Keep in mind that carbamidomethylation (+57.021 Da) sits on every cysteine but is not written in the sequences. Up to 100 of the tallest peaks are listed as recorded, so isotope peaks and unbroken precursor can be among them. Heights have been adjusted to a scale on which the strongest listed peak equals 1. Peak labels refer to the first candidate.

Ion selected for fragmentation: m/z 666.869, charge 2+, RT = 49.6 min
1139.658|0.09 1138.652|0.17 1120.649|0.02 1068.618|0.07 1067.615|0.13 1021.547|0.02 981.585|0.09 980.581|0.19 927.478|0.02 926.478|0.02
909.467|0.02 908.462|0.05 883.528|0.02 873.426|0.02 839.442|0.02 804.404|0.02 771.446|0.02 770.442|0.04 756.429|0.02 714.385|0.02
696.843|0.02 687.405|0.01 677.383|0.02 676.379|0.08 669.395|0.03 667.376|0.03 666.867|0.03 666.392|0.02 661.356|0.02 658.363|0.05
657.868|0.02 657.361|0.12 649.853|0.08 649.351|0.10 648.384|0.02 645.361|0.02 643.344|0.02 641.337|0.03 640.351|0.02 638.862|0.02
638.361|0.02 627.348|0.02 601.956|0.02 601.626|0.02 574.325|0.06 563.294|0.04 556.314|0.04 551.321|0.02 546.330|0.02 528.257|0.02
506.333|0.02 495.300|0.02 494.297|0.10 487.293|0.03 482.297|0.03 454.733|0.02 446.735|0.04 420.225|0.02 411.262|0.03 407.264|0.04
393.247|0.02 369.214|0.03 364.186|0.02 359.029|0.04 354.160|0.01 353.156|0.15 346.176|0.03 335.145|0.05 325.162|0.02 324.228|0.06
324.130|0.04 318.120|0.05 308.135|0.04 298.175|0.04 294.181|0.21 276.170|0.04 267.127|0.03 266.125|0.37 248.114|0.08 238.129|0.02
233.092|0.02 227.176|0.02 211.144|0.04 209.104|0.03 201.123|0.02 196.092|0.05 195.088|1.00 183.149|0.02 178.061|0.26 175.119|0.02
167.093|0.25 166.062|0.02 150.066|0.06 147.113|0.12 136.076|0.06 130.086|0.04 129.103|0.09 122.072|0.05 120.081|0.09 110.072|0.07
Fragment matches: 110.072 (Imm-H); 120.081 (Imm-F); 129.103 (y1-H2O); 130.086 (y1-NH3); 136.076 (Imm-Y); 147.113 (y1); 167.093 (a2); 183.149 (internal-PL-CO); 195.088 (b2); 196.092 (b2 13C); 201.123 (internal-SI); 209.104 (internal-HA); 211.144 (internal-PL); 227.176 (internal-LI); 238.129 (a3); 248.114 (b3-H2O); 266.125 (b3); 267.127 (b3 13C); 276.170 (y2-H2O); 294.181 (y2); 298.175 (internal-SPL); 324.228 (internal-PLI); 325.162 (a4); 335.145 (b4-H2O); 346.176 (internal-IYS-H2O); 353.156 (b4); 354.160 (b4 13C); 364.186 (internal-IYS); 369.214 (internal-ASPL); 407.264 (y3); 411.262 (internal-SPLI); 420.225 (b8²⁺); 454.733 (b9-H2O²⁺); 487.293 (internal-PLIY); 494.297 (y4); 495.300 (y4 13C); 563.294 (b6); 574.325 (internal-PLIYS); 638.361 (y11²⁺); 638.862 (y11²⁺ 13C); 648.384 (a7); 657.361 (y5); 658.363 (y5 13C); 666.867 (p²⁺); 676.379 (b7); 677.383 (b7 13C); 687.405 (internal-PLIYSI); 770.442 (y6); 771.446 (y6 13C); 839.442 (b8); 883.528 (y7); 908.462 (b9-H2O); 909.467 (b9-H2O 13C); 926.478 (b9); 927.478 (b9 13C); 980.581 (y8); 981.585 (y8 13C); 1021.547 (b10-H2O); 1067.615 (y9); 1068.618 (y9 13C); 1120.649 (y10-H2O); 1138.652 (y10); 1139.658 (y10 13C)
Candidates:
1. GHASPLIYSIFK [99%]
Mods: none
Monoisotopic mass: 1331.7238 Da
Share of listed intensity explained: 78%
Neutral mass: 1331.723 Da
Order not shown by the fragments: none

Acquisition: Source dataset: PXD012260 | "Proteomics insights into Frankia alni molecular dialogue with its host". Organism: Frankia alni ACN14a. Sample conditions: strain: ACN14a. Peptides were produced with trypsin as the protease. Data were collected on Q Exactive.